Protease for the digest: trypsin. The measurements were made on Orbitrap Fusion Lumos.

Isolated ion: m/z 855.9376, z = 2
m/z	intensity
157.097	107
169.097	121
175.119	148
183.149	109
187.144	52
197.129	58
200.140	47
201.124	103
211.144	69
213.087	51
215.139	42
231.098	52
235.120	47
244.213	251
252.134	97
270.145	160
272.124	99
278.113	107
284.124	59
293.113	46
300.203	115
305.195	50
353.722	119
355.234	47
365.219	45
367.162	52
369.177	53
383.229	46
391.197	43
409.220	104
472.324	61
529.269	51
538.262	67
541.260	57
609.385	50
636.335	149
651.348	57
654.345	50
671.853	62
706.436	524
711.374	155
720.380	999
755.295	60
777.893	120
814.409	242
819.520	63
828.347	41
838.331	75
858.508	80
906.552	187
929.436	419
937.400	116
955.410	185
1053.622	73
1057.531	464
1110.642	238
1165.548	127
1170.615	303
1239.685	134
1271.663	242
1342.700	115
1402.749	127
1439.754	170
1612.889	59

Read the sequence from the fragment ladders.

The 2+ precursor at m/z 855.9376 corresponds to a neutral mass of 1709.861 Da.

y ladder (C-terminus first), start = water + proton (19.018):
y1 175.119: +156.101 = R
y3 409.220: +234.101 = possibly A + Y, or F + S, or H + P (order not shown)
y4 538.262: +129.042 = E
y5 651.348: +113.086 = L/I
y6 814.409: +163.061 = Y
y7 929.436: +115.027 = D
y8 1057.531: +128.095 = K
y9 1170.615: +113.084 = L/I
y10 1271.663: +101.048 = T
y11 1342.700: +71.037 = A
y12 1439.754: +97.054 = P
Subtracting the last y ion from MH+: 271.11 = possibly D + R (order not shown)

b ions in order from the N-terminus, measured from a proton (1.007):
b? 157.097: +156.090 = possibly R, or G + V (order not shown)
b? 272.124: +115.027 = D
b? 369.177: +97.053 = P
b? 541.260: +172.083 = possibly A + T (order not shown)
b? 654.345: +113.085 = L/I

Result: <gap 156.090>DPATLKDYLE<gap 234.101>R, incomplete where a mass is shown. Mass does not tell L from I, so L stands for either.

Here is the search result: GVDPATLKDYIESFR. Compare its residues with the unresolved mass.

156.090 Da is GV, whose residues add up to 156.090.
234.101 Da is SF, whose residues add up to 234.100.
Peptide mass: 1709.862 Da (calculated).

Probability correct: 99%
Annotation: y12++ at 720.380 | y8+ at 1057.531 | y7+ at 929.436 | y9+ at 1170.615 | y6+ at 814.409 | y10+ at 1271.663 | y12+ at 1439.754 | internal PAT at 270.145 | y12-H2O++ at 711.374 | y10++ at 636.335 | y1+ at 175.119 | internal PA at 169.097 | y13++ at 777.893 | y11+ at 1342.700 | b2+ at 157.097 | y3+ at 409.220 | b3+ at 272.124 | internal PAT-H2O at 252.134 | y4+ at 538.262 | y11++ at 671.853 | internal DPA at 284.124 | internal TL-H2O at 197.129 | y5+ at 651.348 | b6+ at 541.260 | b4+ at 369.177 | internal TL-CO at 187.144 | internal DP at 213.087 | y8++ at 529.269 | b7+ at 654.345 | internal PATL at 383.229 | internal TL at 215.139